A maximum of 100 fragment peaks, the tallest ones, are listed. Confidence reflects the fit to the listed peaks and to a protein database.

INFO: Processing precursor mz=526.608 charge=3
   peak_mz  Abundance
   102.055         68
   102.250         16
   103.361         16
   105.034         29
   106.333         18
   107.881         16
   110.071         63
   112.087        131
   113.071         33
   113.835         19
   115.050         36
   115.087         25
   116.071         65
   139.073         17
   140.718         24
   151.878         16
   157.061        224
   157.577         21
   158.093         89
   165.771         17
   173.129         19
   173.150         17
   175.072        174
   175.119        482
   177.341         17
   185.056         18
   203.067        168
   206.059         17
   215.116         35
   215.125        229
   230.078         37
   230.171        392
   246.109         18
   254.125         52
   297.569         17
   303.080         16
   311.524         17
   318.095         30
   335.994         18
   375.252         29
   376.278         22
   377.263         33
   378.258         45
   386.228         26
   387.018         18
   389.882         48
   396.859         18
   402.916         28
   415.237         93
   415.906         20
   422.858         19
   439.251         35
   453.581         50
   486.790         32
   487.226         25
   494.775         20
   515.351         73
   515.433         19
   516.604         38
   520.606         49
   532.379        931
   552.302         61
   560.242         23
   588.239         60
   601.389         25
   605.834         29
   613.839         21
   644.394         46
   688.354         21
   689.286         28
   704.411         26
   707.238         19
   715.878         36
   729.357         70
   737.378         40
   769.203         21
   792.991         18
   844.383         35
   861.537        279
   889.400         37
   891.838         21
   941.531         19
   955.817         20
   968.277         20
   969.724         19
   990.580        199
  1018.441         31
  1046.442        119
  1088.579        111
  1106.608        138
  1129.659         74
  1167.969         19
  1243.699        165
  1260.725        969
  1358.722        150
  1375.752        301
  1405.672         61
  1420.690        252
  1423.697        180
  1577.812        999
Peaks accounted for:
  175.119 y1
  532.379 y2
  861.537 y5
  990.580 y6
  1260.725 y8
  1375.752 y9
  203.067 b2
  318.095 b3
  588.239 b5
  1046.442 b9
  158.093 y1-NH3
  515.351 y2-NH3
  644.394 y3-NH3
  486.790 y6-H2O 2+
  1129.659 y7-NH3
  1243.699 y8-NH3
  1358.722 y9-NH3
  737.378 y10-NH3 2+
  185.056 b2-H2O
  175.072 a2
  560.242 a5
  1018.441 a9
  520.606 prec-H2O 3+
  1577.812 prec
  230.078 int. DN
  487.226 int. NRES
  102.055 immonium E
  112.087 immonium R-NH3
  230.171 cleaved tag
Candidate peptides:
#1 SDDNRESLEK(+229.16)R | 95%
Elemental formula: C60[13C]4H109N20[15N]O25
Share of listed intensity explained: 67%
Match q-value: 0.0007
Precursor neutral mass: 1576.802 Da
Order taken from the database: S1-D2, N4-R5, S7-E9

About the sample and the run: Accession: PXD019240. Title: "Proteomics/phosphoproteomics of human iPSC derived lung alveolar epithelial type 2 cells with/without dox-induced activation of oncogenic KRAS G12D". The sample was sourced from Homo sapiens. Recorded for this sample: strain: iPSC line with NKX2-1 GFP and SFTPC tdTomato reporters; material: iPSC-derived alveolar epithelial type 2 cells; genotype: doxycycline-inducible KRAS G12D in AAVS1; extract: whole proteome; tmt mix: doxycycline vs vehicle. Digest: trypsin. Spectrometer: Q Exactive HF-X. The peak lists were processed by MaxQuant, which moves fragments of known charge to their 1+ m/z.